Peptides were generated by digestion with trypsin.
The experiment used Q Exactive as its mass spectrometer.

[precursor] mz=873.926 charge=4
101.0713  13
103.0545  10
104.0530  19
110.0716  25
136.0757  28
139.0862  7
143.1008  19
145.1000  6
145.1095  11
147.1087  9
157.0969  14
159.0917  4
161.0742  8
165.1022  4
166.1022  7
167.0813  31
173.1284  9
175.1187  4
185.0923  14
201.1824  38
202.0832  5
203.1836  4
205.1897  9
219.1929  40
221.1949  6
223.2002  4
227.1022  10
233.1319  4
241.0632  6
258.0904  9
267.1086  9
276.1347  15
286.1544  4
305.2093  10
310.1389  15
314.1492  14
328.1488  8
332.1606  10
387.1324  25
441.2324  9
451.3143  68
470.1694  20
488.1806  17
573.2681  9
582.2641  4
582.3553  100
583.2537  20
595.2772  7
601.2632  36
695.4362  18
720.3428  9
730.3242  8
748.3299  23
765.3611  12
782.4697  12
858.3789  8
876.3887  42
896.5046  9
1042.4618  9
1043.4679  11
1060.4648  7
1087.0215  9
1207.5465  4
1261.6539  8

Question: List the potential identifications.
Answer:
  C[+57.0215]PETLFQPSFIGMESAGIHETTYNSIMK[+304.2054] - very strong, 99%

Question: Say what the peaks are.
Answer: 582.3553: y2, 451.3143: y1, 876.3887: b7, 601.2632: b5, 167.0813: internal PS-H2O, 136.0757: immonium Y, 387.1324: b3, 110.0716: immonium H, 748.3299: b6, 470.1694: b4-H2O, 583.2537: b5-H2O, 104.0530: immonium M, 695.4362: y3, 488.1806: b4, 276.1347: internal FQ, 310.1389: internal PET-H2O, 185.0923: internal PS, 314.1492: internal PSF-H2O, 157.0969: internal PS-CO, 101.0713: immonium Q, 782.4697: y4, 1043.4679: b9-NH3, 332.1606: internal PSF, 305.2093: intact tag, 227.1022: internal PE, 267.1086: internal HE, 1087.0215: y17++, 896.5046: y5, 573.2681: a5, 441.2324: internal PETL, 258.0904: b2, 1042.4618: b9-H2O, 730.3242: b6-H2O, 328.1488: internal PET, 1261.6539: y8, 858.3789: b7-H2O, 1060.4648: b9, 202.0832: internal NS, 1207.5465: b10

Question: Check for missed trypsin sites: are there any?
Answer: Zero.

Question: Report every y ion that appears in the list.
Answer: y1, y2, y3, y4, y5, y8 and y17.